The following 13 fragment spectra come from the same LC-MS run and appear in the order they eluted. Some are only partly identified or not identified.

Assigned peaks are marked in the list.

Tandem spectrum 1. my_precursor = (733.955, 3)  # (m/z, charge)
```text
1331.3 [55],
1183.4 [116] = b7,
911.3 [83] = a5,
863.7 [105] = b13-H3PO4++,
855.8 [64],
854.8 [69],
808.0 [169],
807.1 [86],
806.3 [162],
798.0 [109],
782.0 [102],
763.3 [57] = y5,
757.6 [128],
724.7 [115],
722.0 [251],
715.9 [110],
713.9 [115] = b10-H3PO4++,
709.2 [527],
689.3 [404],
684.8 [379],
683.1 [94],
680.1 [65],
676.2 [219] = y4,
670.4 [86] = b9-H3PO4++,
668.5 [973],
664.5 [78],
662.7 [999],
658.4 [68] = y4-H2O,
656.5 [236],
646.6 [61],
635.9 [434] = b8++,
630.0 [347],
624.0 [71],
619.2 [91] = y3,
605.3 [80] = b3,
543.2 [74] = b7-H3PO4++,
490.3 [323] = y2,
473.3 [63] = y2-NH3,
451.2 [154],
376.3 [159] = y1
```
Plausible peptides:
1. [+229.1629]-EFVS[+79.9663]S[+79.9663]DESS[+79.9663]SGENK[+229.1629], probability 40%
2. [+229.1629]-EFVS[+79.9663]S[+79.9663]DESSS[+79.9663]GENK[+229.1629], probability 20%
3. [+229.1629]-EFVS[+79.9663]S[+79.9663]DES[+79.9663]SSGENK[+229.1629], probability 15%
The doubt is over which residue is modified.

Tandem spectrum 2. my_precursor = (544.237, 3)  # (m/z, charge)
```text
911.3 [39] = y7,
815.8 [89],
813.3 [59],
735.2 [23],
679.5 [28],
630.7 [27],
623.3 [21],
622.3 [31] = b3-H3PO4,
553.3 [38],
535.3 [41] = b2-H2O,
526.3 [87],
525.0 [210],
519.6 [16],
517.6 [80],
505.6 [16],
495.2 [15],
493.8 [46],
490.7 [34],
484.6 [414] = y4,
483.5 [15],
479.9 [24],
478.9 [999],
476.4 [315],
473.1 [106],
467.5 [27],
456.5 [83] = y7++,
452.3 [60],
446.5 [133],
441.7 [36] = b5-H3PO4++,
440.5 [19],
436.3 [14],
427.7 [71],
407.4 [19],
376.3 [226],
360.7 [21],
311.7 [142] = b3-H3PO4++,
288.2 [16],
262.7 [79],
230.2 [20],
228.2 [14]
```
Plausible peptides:
1. [+229.1629]-S[+79.9663]RS[+79.9663]PYS[+79.9663]PVLR, probability 99%

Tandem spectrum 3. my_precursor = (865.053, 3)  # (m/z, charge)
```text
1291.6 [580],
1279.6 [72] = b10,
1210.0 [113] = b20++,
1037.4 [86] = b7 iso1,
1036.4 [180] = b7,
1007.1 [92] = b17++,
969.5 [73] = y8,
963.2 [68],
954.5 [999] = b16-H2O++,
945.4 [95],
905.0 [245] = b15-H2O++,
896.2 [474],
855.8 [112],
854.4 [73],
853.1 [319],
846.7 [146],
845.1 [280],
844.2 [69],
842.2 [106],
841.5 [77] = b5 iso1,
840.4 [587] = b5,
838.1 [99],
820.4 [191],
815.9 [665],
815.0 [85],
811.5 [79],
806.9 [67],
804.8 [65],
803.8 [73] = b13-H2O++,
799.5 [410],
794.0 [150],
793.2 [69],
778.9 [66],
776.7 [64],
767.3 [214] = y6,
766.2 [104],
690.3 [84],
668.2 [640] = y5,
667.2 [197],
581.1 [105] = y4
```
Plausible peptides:
1. [+229.1629]-QIDS[+79.9663]SPVGGETDETTVSQN[+0.9840]YR, probability 20%
2. [+229.1629]-QIDS[+79.9663]SPVGGETDETTVSQ[+0.9840]NYR, probability 15%

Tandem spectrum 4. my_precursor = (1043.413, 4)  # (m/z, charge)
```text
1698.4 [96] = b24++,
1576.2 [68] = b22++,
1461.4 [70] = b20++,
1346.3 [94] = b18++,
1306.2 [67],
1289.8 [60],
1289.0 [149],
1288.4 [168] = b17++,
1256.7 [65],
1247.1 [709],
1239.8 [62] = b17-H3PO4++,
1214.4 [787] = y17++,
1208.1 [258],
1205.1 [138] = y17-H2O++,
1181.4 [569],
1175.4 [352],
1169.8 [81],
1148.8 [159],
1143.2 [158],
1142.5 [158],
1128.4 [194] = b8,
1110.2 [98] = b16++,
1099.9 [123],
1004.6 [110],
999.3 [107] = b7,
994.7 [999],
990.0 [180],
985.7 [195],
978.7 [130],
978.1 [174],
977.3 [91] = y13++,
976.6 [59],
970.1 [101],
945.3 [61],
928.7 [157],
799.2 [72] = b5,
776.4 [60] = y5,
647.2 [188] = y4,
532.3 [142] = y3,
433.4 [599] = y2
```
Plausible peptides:
1. [+229.1629]-ALEQQEAES[+79.9663]DS[+79.9663]S[+79.9663]DTEEK[+229.1629]DDDDDDEEDVGK[+229.1629], probability 35%
2. [+229.1629]-ALEQQEAES[+79.9663]DSS[+79.9663]DT[+79.9663]EEK[+229.1629]DDDDDDEEDVGK[+229.1629], probability 20%
3. [+229.1629]-ALEQQEAES[+79.9663]DS[+79.9663]SDT[+79.9663]EEK[+229.1629]DDDDDDEEDVGK[+229.1629], probability 20%
4. [+229.1629]-ALEQQEAESDS[+79.9663]S[+79.9663]DT[+79.9663]EEK[+229.1629]DDDDDDEEDVGK[+229.1629], probability 15%
The doubt is over which residue is modified.

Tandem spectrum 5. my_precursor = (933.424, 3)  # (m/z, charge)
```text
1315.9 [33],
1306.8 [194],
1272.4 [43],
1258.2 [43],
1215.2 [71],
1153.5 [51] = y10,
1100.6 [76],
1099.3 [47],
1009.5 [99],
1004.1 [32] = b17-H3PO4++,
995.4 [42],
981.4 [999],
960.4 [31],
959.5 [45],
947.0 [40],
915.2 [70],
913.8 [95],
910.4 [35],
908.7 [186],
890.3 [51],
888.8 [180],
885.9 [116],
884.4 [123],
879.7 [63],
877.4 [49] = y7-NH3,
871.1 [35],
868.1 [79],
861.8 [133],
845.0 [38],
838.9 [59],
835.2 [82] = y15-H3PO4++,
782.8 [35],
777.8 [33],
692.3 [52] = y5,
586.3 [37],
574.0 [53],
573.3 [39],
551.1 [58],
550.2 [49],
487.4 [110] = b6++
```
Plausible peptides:
1. [+229.1629]-RDDIEDGDSMIS[+79.9663]SATSDTGSAK[+229.1629] picked at isotope +2, probability 45%
2. [+229.1629]-RDDIEDGDSMISS[+79.9663]ATSDTGSAK[+229.1629] picked at isotope +2, probability 15%
3. [+229.1629]-RDDIEDGDSMISSATS[+79.9663]DTGSAK[+229.1629] picked at isotope +2, probability 10%
4. [+229.1629]-RDDIEDGDS[+79.9663]MISSATSDTGSAK[+229.1629] picked at isotope +2, probability 10%
The doubt is over which residue is modified.

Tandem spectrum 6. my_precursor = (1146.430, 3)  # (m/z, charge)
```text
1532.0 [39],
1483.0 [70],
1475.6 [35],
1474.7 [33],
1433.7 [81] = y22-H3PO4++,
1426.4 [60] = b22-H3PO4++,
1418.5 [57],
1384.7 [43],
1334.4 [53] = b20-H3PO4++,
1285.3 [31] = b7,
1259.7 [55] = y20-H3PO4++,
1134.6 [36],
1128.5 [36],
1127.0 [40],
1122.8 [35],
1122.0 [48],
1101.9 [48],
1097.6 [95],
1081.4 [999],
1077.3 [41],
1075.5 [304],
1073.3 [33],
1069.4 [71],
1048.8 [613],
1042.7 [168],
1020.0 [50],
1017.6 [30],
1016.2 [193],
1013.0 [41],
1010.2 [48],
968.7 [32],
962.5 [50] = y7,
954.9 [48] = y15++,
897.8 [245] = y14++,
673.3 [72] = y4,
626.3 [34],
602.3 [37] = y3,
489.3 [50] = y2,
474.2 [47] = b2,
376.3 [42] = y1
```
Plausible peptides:
1. [+229.1629]-EDS[+79.9663]T[+79.9663]S[+79.9663]ES[+79.9663]EDDSRDESQESSDALLK[+229.1629], probability 80%

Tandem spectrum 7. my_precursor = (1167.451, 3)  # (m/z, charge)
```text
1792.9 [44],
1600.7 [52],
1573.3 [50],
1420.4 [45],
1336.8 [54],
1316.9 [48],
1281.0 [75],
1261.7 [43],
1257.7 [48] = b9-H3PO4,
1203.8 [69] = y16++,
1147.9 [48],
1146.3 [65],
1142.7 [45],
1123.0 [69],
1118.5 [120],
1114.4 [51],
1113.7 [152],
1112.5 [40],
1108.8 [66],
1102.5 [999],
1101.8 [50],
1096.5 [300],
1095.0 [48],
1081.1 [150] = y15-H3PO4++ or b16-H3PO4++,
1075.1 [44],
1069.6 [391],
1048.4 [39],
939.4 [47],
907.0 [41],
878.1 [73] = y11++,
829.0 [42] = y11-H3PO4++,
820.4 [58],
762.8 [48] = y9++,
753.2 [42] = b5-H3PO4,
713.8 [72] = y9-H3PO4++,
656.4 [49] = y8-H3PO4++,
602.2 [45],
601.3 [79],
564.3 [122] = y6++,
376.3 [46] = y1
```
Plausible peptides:
1. [+229.1629]-DS[+79.9663]GS[+79.9663]DEDFLM[+15.9949]EDDDDS[+79.9663]DYGSSK[+229.1629]K[+229.1629], probability 70%
2. [+229.1629]-DS[+79.9663]GS[+79.9663]DEDFLM[+15.9949]EDDDDSDYGSS[+79.9663]K[+229.1629]K[+229.1629], probability 10%
The doubt is over which residue is modified.

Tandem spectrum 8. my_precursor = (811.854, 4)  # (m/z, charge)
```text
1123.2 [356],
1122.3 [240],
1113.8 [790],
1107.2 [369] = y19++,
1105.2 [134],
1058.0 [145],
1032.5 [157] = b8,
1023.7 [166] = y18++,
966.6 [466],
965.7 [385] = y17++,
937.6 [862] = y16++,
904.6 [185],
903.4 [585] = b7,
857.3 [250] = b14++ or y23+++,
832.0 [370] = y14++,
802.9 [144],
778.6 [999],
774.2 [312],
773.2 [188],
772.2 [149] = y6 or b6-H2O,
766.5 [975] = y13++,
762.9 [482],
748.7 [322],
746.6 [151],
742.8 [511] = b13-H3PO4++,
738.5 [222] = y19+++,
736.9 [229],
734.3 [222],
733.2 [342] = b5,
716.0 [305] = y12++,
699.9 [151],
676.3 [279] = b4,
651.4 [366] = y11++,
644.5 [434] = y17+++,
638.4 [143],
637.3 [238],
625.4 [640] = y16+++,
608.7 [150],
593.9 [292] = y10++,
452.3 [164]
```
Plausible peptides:
1. [+229.1629]-TVMDGGLES[+79.9663]DGPNMTEN[+0.9840]GLEDESRPQR, probability 85%
2. [+229.1629]-TVMDGGLES[+79.9663]DGPNMTENGLEDESRPQ[+0.9840]R, probability 5%

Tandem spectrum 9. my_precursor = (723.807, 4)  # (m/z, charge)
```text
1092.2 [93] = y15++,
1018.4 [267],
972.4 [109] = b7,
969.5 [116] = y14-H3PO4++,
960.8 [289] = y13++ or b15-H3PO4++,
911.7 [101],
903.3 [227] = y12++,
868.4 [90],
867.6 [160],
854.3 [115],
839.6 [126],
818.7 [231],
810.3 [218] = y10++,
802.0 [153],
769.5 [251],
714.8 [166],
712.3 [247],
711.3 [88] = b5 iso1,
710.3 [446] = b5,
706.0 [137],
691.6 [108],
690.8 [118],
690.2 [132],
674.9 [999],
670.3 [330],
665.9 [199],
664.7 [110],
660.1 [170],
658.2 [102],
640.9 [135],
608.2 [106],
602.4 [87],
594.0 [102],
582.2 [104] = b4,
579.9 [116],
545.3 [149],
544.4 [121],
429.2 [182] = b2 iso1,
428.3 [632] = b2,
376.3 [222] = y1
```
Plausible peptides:
1. [+229.1629]-VVPGQFDDADS[+79.9663]S[+79.9663]DS[+79.9663]ENRDLK[+229.1629], probability 90%

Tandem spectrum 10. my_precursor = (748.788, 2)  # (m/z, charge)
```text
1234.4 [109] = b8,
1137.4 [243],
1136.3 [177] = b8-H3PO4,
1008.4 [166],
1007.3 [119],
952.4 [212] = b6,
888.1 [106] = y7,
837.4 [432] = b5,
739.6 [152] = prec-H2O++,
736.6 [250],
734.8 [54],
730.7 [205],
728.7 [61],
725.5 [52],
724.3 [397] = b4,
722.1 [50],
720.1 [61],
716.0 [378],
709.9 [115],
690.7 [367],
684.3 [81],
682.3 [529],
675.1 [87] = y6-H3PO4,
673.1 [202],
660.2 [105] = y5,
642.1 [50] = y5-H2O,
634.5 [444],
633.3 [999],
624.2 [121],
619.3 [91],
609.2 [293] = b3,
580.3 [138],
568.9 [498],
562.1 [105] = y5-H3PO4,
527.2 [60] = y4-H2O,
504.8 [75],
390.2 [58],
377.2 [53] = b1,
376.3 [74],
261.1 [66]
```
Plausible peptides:
1. [+229.1629]-FTMDLDS[+79.9663]DED, probability 99%

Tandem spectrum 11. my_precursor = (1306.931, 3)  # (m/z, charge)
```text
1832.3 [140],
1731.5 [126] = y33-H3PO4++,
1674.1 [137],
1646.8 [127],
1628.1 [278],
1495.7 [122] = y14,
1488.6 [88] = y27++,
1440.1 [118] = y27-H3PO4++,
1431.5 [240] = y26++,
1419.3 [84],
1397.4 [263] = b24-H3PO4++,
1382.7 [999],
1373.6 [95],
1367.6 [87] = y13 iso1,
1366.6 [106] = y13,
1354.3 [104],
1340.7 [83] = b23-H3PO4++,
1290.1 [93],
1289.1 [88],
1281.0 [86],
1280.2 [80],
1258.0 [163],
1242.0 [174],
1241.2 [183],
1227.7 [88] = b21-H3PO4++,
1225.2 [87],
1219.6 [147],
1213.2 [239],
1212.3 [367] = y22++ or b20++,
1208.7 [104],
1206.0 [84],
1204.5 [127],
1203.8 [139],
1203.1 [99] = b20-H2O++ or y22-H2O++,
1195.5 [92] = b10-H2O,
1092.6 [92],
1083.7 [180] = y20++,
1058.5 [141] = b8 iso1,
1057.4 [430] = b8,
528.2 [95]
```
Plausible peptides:
1. [+229.1629]-ENSGPVEN[+0.9840]GVS[+79.9663]DQEGEEQAREPELPC[+57.0215]GLAPAVSR picked at isotope +1, probability 80%

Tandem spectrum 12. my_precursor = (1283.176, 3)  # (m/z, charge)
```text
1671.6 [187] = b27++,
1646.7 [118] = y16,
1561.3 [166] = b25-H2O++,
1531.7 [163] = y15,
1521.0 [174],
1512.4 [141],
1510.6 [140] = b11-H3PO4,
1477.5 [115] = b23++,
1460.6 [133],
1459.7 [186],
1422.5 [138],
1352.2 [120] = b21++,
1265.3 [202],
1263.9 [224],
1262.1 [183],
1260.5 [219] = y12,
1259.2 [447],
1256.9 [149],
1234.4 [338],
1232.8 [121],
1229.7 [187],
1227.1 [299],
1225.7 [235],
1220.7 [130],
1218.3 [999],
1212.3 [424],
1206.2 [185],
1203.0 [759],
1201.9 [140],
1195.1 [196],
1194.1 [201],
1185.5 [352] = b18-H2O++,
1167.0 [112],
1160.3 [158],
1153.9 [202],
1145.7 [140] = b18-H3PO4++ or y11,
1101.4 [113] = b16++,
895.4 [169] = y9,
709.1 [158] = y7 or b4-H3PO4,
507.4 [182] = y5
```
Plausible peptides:
1. [+229.1629]-RS[+79.9663]S[+79.9663]SEDDDLDVESDFDDASIN[+0.9840]SYSVSDGSTSR, probability 45%
2. [+229.1629]-RS[+79.9663]SSEDDDLDVES[+79.9663]DFDDASINSYSVSDGSTSR picked at isotope +1, probability 10%
3. [+229.1629]-RSSS[+79.9663]EDDDLDVES[+79.9663]DFDDASINSYSVSDGSTSR picked at isotope +1, probability 10%
4. [+229.1629]-RSS[+79.9663]SEDDDLDVES[+79.9663]DFDDASINSYSVSDGSTSR picked at isotope +1, probability 10%

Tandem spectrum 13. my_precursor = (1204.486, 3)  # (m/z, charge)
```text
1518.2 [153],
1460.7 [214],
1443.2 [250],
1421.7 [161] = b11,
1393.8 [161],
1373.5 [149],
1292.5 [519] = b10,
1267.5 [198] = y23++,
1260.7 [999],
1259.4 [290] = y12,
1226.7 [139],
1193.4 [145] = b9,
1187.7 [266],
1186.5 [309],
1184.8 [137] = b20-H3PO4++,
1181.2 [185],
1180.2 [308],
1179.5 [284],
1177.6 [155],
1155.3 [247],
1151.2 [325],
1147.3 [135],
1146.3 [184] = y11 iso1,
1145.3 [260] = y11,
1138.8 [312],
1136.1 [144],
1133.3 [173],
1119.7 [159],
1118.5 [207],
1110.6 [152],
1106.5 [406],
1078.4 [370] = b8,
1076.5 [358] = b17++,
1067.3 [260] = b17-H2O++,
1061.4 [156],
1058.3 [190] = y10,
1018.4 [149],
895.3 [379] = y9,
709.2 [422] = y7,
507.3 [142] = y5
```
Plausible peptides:
1. [+229.1629]-SSSEDDDLDVES[+79.9663]DFDDASINSYSVSDGSTSR picked at isotope +1, probability 50%
2. [+229.1629]-SSSEDDDLDVES[+79.9663]DFDDASIN[+0.9840]SYSVSDGSTSR, probability 30%
3. [+229.1629]-SSSEDDDLDVESDFDDAS[+79.9663]INSYSVSDGSTSR picked at isotope +1, probability 10%

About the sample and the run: This one is from Homo sapiens. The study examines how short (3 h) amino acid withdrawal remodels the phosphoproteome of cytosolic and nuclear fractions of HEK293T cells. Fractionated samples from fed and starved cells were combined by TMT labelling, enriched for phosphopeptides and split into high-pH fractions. Sample details: strain: HEK293T; material: cells; extract: phosphopeptide enrichment (Fe-NTA); fraction: 2. The digestion used trypsin. MS2 spectra: CID, acquired on Orbitrap Fusion Lumos. The fragment scans are low resolution (about ±0.5 m/z).